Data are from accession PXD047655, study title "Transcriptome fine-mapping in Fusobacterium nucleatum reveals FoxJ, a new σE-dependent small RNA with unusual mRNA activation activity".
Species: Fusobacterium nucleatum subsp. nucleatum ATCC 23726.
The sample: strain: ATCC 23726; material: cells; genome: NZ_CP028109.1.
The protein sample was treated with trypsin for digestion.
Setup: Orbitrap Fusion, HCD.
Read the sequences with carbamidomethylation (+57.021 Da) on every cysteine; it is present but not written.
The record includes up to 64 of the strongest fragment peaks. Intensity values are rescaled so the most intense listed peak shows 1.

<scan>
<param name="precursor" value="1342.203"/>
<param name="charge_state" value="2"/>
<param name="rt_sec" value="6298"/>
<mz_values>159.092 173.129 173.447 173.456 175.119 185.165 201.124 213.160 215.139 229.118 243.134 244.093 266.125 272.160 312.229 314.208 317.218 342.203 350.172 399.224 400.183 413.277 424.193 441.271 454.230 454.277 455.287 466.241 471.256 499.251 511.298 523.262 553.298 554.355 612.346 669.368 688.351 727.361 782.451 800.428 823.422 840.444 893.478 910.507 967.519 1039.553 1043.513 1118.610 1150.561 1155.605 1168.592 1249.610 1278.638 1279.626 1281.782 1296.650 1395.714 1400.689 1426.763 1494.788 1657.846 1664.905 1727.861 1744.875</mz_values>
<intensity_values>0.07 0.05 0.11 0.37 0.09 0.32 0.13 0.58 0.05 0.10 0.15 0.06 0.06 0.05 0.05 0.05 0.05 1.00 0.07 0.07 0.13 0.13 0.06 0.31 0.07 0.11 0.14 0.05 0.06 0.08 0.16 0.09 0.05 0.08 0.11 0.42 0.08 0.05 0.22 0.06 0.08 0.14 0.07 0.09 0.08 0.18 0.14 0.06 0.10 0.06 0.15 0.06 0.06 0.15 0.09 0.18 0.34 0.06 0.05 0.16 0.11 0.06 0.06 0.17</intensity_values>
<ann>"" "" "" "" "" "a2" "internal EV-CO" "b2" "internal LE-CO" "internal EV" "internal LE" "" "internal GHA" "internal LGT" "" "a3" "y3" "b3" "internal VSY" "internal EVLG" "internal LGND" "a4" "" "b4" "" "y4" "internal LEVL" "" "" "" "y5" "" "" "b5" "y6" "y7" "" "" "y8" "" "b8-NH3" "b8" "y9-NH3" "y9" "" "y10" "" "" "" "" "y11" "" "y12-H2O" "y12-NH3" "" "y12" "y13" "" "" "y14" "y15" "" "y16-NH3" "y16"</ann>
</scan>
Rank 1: VLEVLGNDVSYVVQEEQLGTGHAVK
Conf.: high
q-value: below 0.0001
Species: Fusobacterium nucleatum
Precursor neutral mass: 2682.391 Da